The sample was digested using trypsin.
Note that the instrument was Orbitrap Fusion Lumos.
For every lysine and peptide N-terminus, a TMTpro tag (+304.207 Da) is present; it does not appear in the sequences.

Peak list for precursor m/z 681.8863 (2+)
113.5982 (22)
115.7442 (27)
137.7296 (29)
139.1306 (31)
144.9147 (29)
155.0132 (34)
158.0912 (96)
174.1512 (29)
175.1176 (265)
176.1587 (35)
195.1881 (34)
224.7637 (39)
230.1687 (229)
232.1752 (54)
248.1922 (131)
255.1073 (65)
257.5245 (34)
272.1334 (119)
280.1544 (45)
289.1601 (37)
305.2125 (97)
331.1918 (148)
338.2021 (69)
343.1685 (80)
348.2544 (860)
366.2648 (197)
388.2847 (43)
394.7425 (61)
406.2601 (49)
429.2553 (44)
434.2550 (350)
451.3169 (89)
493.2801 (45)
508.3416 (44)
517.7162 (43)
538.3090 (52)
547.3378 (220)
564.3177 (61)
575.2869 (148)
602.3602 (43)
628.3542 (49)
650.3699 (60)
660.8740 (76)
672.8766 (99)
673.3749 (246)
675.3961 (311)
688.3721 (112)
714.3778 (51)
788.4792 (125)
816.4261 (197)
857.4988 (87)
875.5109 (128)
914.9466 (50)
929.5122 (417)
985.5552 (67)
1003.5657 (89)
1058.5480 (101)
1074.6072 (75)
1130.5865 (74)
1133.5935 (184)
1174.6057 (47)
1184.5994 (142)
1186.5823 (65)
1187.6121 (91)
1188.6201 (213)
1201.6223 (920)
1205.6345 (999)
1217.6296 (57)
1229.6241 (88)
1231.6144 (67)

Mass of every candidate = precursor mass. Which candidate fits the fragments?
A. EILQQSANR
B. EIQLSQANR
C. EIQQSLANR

Best fit: B
Matched b and y fragment ions: 10 for A, 13 for B and 10 for C.

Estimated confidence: 99%
Ions assigned: y1-17 (158.0912), y1 (175.1176), y2-17 (272.1334), y2 (289.1601), tag ion (305.2125), y3-17 (343.1685), a1 (406.2601), b1 (434.2550), b2 (547.3378), y5 (575.2869), precursor-18^2 (672.8766), precursor-17^2 (673.3749), b3 (675.3961), y6 (688.3721), b4 (788.4792), y7 (816.4261), b5-18 (857.4988), b5 (875.5109), y8 (929.5122), b6-18 (985.5552), b6 (1003.5657), b7 (1074.6072)